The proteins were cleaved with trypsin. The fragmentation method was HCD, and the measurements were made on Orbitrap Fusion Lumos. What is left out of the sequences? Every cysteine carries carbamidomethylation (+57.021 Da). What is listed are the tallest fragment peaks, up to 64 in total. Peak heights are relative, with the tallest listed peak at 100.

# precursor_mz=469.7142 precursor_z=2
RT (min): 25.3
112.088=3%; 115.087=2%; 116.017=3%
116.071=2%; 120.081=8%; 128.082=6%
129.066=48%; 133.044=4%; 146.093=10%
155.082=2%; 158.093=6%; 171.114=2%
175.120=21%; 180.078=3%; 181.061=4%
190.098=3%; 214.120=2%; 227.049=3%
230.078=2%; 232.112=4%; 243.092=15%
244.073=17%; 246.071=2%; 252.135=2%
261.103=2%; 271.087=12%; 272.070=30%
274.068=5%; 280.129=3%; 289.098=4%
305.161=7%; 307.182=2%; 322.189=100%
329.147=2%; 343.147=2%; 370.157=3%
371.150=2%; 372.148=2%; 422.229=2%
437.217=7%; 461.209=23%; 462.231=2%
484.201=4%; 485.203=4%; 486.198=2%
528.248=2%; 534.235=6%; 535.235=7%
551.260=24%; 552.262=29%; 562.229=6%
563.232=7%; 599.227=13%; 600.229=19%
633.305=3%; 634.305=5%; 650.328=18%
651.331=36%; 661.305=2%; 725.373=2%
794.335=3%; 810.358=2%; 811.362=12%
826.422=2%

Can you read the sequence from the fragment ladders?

The uncharged mass of the precursor at m/z 469.7142 (2+) is 937.414 Da.

y series, read from the C-terminus, starting from water plus a proton (19.018):
y1 175.120: +156.102 = R
y2 322.189: +147.069 = F
y3 437.217: +115.028 = D
y4 551.260: +114.043 = N
y5 650.328: +99.068 = V
y6 810.358: +160.030 = C(+57.02)
Step from the final y ion to the whole peptide (MH+): 128.06 = Q

Matched to QCVNDFR, 937.408 Da calc.

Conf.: almost certain
Fragment ions: 175.120 = y1+, 322.189 = y2+, 437.217 = y3+, 551.260 = y4+, 650.328 = y5+, 810.358 = y6+, 289.098 = b2+, 158.093 = y1-NH3+, 305.161 = y2-NH3+, 534.235 = y4-NH3+, 633.305 = y5-NH3+, 271.087 = b2-H2O+, 272.070 = b2-NH3+, 370.157 = b3-H2O+, 484.201 = b4-H2O+, 599.227 = b5-H2O+, 261.103 = a2+, 214.120 = int VN, 230.078 = int ND, 329.147 = int VND, 112.088 = imm R-NH3, 120.081 = imm F, 133.044 = imm C(cam)